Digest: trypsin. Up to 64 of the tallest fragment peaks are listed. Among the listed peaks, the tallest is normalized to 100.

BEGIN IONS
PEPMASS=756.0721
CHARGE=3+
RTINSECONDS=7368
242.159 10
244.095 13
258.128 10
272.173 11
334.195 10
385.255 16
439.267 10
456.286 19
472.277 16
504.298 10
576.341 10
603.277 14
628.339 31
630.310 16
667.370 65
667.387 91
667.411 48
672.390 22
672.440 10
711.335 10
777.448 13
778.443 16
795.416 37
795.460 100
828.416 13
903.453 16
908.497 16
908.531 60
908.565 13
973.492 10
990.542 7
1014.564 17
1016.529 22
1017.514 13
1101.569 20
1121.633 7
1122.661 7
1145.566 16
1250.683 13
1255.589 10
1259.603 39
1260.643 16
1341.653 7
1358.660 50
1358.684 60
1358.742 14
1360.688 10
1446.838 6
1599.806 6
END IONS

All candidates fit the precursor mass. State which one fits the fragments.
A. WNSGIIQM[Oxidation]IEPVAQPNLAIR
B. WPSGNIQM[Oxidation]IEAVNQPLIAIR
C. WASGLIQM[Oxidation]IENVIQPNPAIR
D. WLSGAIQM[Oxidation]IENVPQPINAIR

The answer is C. Matched b and y ions by option: 0 for A, 0 for B, 16 for C and 10 for D.

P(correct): 99%
Ion assignments:
m/z 244.095: internal EN
m/z 258.128: b2
m/z 334.195: y6^2
m/z 439.267: y4-NH3
m/z 456.286: y4
m/z 504.298: y9^2
m/z 628.339: b6
m/z 667.387: y6
m/z 795.460: y7
m/z 903.453: b8
m/z 908.531: y8
m/z 1016.529: b9
m/z 1121.633: y10
m/z 1145.566: b10
m/z 1250.683: y11
m/z 1259.603: b11
m/z 1341.653: b12-NH3
m/z 1358.684: b12
m/z 1599.806: b14